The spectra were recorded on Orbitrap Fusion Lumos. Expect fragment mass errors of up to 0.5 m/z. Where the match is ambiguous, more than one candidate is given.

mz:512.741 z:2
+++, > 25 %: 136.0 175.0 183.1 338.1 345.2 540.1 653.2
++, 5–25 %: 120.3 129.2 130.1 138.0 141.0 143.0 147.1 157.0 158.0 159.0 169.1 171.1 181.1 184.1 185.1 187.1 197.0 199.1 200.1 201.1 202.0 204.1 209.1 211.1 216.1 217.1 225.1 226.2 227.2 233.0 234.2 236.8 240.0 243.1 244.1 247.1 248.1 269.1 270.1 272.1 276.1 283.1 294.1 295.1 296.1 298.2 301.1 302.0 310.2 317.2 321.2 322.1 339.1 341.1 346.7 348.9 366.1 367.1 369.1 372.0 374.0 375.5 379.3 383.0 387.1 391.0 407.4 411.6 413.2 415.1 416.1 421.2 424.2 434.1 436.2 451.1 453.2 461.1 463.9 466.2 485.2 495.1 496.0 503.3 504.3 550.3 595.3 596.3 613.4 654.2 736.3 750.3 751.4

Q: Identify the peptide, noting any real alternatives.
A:
1. [-17.0265]-QYPLSDYR	very strong

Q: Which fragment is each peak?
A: 136.0 is imm. Y, 157.0 is y1-18, 175.0 is y1, 247.1 is a2, 338.1 is y2, 372.0 is b3, 436.2 is y3-17, 453.2 is y3, 485.2 is b4, 540.1 is y4, 653.2 is y5, 654.2 is y5+i, 750.3 is y6, 751.4 is y6+i